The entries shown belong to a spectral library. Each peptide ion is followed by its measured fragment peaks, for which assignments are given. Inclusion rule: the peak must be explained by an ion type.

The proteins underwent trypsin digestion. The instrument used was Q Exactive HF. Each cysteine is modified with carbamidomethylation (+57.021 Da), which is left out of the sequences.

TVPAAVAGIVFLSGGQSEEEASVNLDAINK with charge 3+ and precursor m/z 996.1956
217.082, 1273 "internal SE"
228.135, 2627 "internal NL"
240.135, 7338 "internal PAA"
242.151, 1391 "internal AAV"
244.130, 2207 "y2-NH3"
247.145, 1184 "internal VF"
259.094, 1562 "internal EE"
261.157, 9999 "y2"
300.157, 1216 "internal LDA"
330.140, 2488 "internal SGGQ"
339.203, 6933 "internal VPAA"
341.219, 1313 "internal VAGI"
343.162, 1365 "internal NLD"
374.240, 4277 "y3"
410.239, 3288 "internal PAAVA"
414.197, 1216 "internal NLDA"
422.242, 3288 "b5-H2O"
440.250, 1568 "b5"
445.278, 5395 "y4"
467.265, 3994 "internal PAAVAG"
521.308, 2455 "b6-H2O"
539.320, 1672 "b6"
560.305, 5873 "y5"
592.351, 1590 "b7-H2O"
649.370, 1904 "b8-H2O"
667.378, 1377 "b8"
673.388, 2302 "y6"
762.452, 1193 "b9-H2O"
780.467, 2086 "b9"
787.432, 9286 "y7"
861.523, 1396 "b10-H2O"
886.495, 3598 "y8"
973.531, 7680 "y9"
1026.594, 1305 "b11"
1044.572, 6171 "y10"
1173.617, 4521 "y11"
1431.698, 1319 "y13"
1432.690, 1423 "y13 M+1"
1518.732, 2065 "y14"
1519.737, 2512 "y14 M+1"
1847.859, 1720 "y18"
How sure: 99%

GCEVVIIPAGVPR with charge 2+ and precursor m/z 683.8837
102.056, 2242 "E immonium"
133.044, 1066 "C(cam) immonium"
175.119, 1691 "y1"
190.065, 1276 "a2"
218.060, 7518 "b2"
226.120, 928 "internal PAG"
228.135, 976 "internal AGV"
255.146, 1685 "y2-NH3"
272.173, 2186 "y2"
325.188, 1233 "internal PAGV"
328.190, 1012 "internal EVV"
347.103, 7796 "b3"
389.151, 1017 "internal CEV"
418.176, 1275 "a4"
441.272, 711 "internal EVVI"
446.171, 3676 "b4"
545.238, 1153 "b5"
579.330, 724 "y6-NH3"
596.353, 9999 "y6"
658.320, 824 "b6"
709.438, 4252 "y7"
822.521, 5950 "y8"
921.590, 4369 "y9"
1020.665, 882 "y10"
How sure: 99%